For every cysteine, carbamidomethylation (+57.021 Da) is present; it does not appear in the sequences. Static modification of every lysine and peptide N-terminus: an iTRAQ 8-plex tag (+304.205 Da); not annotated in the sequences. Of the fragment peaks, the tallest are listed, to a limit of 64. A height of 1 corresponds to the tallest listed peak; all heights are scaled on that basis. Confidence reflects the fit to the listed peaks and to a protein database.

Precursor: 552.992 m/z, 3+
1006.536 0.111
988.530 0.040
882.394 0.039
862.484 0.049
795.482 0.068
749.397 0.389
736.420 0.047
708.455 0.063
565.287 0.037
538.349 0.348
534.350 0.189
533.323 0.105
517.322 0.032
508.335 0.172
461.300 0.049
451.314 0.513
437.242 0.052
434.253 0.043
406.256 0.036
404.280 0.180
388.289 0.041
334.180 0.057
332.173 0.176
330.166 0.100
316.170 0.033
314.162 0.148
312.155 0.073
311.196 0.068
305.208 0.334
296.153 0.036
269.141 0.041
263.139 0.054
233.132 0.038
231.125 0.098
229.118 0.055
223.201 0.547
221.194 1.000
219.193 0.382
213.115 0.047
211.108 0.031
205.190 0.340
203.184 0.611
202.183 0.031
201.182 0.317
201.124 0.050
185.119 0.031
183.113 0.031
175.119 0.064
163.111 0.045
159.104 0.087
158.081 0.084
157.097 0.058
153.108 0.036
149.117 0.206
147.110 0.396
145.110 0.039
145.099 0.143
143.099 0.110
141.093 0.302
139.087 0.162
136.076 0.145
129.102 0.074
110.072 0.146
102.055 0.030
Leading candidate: VETDISGLSK
Reliability: high, 99%
Molecular formula: C58[13C]14H125N17[15N]2O24 | Calculated mass: 1655.9555 Da | Explained intensity: 20% | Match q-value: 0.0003 | Organism: Penaeus vannamei | Measured neutral mass: 1655.954 Da | Order not fixed by the main ion series: T3-D4
Identified fragments: {"Imm-E": 102.055, "b1": 404.280, "y1": 451.314, "b2": 533.323, "y2": 538.349, "y4": 708.455, "b4": 749.397, "y5": 795.482, "b5": 862.484, "b7-H2O": 988.530, "b7": 1006.536}

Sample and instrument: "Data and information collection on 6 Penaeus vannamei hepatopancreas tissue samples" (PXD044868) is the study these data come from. In terms of species, the sample is from Penaeus vannamei. Sample details: material: hepatopancreas; treatment: white spot syndrome virus infection; time: 12 h post infection. Proteins were digested with trypsin. The instrument in this experiment was Q Exactive HF.